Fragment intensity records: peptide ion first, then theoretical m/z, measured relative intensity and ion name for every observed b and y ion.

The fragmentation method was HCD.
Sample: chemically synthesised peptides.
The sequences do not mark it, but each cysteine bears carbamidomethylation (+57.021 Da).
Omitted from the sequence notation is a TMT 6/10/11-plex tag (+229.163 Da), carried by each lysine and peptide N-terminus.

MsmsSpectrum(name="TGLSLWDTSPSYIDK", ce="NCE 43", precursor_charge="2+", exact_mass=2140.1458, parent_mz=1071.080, mz=[331.218, 376.276, 388.239, 491.303, 501.323, 588.355, 604.387, 701.440, 767.450, 854.482, 887.519, 951.535, 1002.546, 1038.567, 1103.593, 1139.615, 1190.625, 1254.641], intensity=[28, 100, 55, 26, 59, 78, 14, 31, 8, 4, 9, 21, 33, 5, 3, 5, 4, 3], label=["b1", "y1", "b2", "y2", "b3", "b4", "y3", "b5", "y4", "y5", "b6", "y6", "b7", "y7", "b8", "y8", "b9", "y9"])

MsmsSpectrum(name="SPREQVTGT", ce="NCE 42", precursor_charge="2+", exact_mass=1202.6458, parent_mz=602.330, mz=[120.066, 177.087, 278.135, 317.202, 350.203, 414.232, 463.766, 514.290, 542.801, 570.356, 699.399, 790.405, 827.457, 887.458, 926.526], intensity=[31, 33, 10, 100, 48, 83, 21, 40, 33, 7, 57, 5, 33, 93, 14], label=["y1", "y2", "y3", "b1", "b4²⁺", "b5²⁺", "b6²⁺", "b7²⁺", "b8²⁺", "b3", "b4", "y7", "b5", "y8", "b6"])

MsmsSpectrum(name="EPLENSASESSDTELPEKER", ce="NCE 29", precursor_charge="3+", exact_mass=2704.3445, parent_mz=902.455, mz=[175.119, 304.162, 331.213, 359.213, 444.261, 456.266, 500.803, 565.324, 569.350, 615.848, 661.419, 673.362, 698.392, 716.878, 760.394, 790.462, 812.435, 824.915, 868.431, 887.515, 899.467, 903.950, 947.466, 970.504, 1000.599, 1004.487, 1057.536, 1069.008, 1125.550, 1129.641, 1174.077, 1186.579, 1201.602, 1230.689, 1266.124, 1273.611, 1345.716, 1432.748, 1475.670, 1519.780, 1648.823, 1705.760, 1735.855, 1818.844], intensity=[26, 4, 48, 100, 23, 5, 48, 5, 16, 99, 8, 6, 30, 7, 23, 4, 14, 6, 16, 78, 13, 10, 10, 25, 21, 20, 15, 11, 6, 11, 98, 18, 4, 18, 23, 8, 14, 13, 32, 16, 8, 12, 7, 7], label=["y1", "y2", "y3²⁺", "b1", "y5²⁺", "b2", "y6²⁺", "y7²⁺", "b3", "y8²⁺", "y3", "y9²⁺", "b4", "y10²⁺", "y11²⁺", "y4", "b5", "y12²⁺", "y13²⁺", "y5", "b6", "y14²⁺", "y15²⁺", "b7", "y6", "y16²⁺", "b8", "y17²⁺", "y18²⁺", "y7", "y19²⁺", "b9", "b18²⁺", "y8", "b19²⁺", "b10", "y9", "y10", "b12", "y11", "y12", "b14", "y13", "b15"])

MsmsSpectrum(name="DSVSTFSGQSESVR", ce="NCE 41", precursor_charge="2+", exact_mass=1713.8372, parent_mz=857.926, mz=[175.119, 274.187, 345.197, 361.219, 432.229, 490.262, 531.298, 577.294, 618.330, 705.353, 719.377, 762.374, 849.406, 866.446, 953.478, 996.474, 1010.499, 1097.522, 1138.558, 1184.554, 1225.590, 1283.623, 1354.632, 1370.655, 1441.664], intensity=[100, 15, 95, 48, 90, 9, 51, 10, 44, 5, 52, 16, 24, 26, 19, 16, 13, 12, 9, 26, 2, 8, 3, 37, 2], label=["y1", "y2", "b1", "y3", "b2", "y4", "b3", "y5", "b4", "y6", "b5", "y7", "y8", "b6", "b7", "y9", "b8", "y10", "b9", "y11", "b10", "y12", "b11", "y13", "b12"])

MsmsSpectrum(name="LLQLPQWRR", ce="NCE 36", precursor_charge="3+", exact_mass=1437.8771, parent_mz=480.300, mz=[166.114, 175.119, 259.153, 331.220, 343.254, 371.709, 428.251, 456.338, 492.280, 517.299, 548.822, 584.397, 632.890, 645.358, 697.481, 742.411, 855.495, 922.592, 983.553, 1096.637], intensity=[1, 48, 3, 3, 33, 25, 5, 62, 5, 4, 15, 100, 13, 4, 26, 25, 2, 4, 2, 2], label=["y2²⁺", "y1", "y3²⁺", "y2", "b1", "y5²⁺", "y6²⁺", "b2", "y7²⁺", "y3", "y8²⁺", "b3", "b8²⁺", "y4", "b4", "y5", "y6", "b6", "y7", "y8"])

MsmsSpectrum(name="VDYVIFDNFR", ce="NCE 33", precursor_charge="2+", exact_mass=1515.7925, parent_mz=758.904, mz=[175.119, 322.187, 329.239, 436.230, 444.266, 551.257, 607.329, 698.326, 706.397, 811.410, 819.481, 910.478, 966.550, 1073.542, 1081.577, 1188.568, 1195.620, 1342.688], intensity=[27, 6, 29, 100, 71, 4, 18, 6, 32, 9, 25, 5, 5, 20, 23, 12, 4, 2], label=["y1", "y2", "b1", "y3", "b2", "y4", "b3", "y5", "b4", "y6", "b5", "y7", "b6", "y8", "b7", "y9", "b8", "b9"])

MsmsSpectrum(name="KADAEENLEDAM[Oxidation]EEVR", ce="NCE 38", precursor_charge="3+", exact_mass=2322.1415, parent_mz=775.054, mz=[175.119, 274.187, 294.218, 329.736, 387.250, 403.230, 422.768, 487.290, 532.273, 551.811, 587.428, 608.832, 658.465, 665.374, 729.896, 750.345, 787.409, 822.928, 844.529, 865.372, 896.445, 973.572, 994.415, 1102.615, 1107.499, 1216.657], intensity=[24, 38, 5, 6, 100, 10, 11, 33, 7, 42, 4, 81, 2, 18, 18, 5, 35, 9, 3, 3, 1, 4, 4, 5, 2, 5], label=["y1", "y2", "b1²⁺", "b2²⁺", "b3²⁺", "y3", "b4²⁺", "b5²⁺", "y4", "b6²⁺", "b1", "b7²⁺", "b2", "b8²⁺", "b9²⁺", "y6", "b10²⁺", "b11²⁺", "b4", "y7", "b12²⁺", "b5", "y8", "b6", "y9", "b7"])

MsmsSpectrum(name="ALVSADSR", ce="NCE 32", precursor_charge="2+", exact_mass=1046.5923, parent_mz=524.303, mz=[175.119, 262.151, 301.207, 414.291, 513.360, 535.247, 600.392, 634.315, 671.429, 747.400, 786.456, 873.488], intensity=[11, 100, 5, 8, 8, 3, 4, 3, 4, 5, 78, 4], label=["y1", "y2", "b1", "b2", "b3", "y5", "b4", "y6", "b5", "y7", "b6", "b7"])

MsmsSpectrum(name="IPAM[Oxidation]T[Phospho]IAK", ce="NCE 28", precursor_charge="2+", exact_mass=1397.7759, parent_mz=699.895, mz=[343.254, 376.276, 440.307, 447.313, 511.344, 528.772, 560.397, 658.380, 741.411, 1023.515, 1056.536], intensity=[100, 18, 2, 19, 3, 19, 19, 3, 10, 1, 16], label=["b1", "y1", "b2", "y2", "b3", "y7²⁺", "y3", "b4", "y4", "b7", "y7"])

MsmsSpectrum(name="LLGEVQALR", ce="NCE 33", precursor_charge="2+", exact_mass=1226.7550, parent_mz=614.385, mz=[175.119, 288.203, 343.254, 359.240, 456.338, 487.299, 513.360, 586.367, 642.402, 715.410, 741.471, 772.431, 869.529, 885.515, 940.567, 1053.651], intensity=[99, 6, 100, 7, 53, 6, 10, 52, 91, 7, 43, 62, 41, 90, 59, 31], label=["y1", "y2", "b1", "y3", "b2", "y4", "b3", "y5", "b4", "y6", "b5", "y7", "b6", "y8", "b7", "b8"])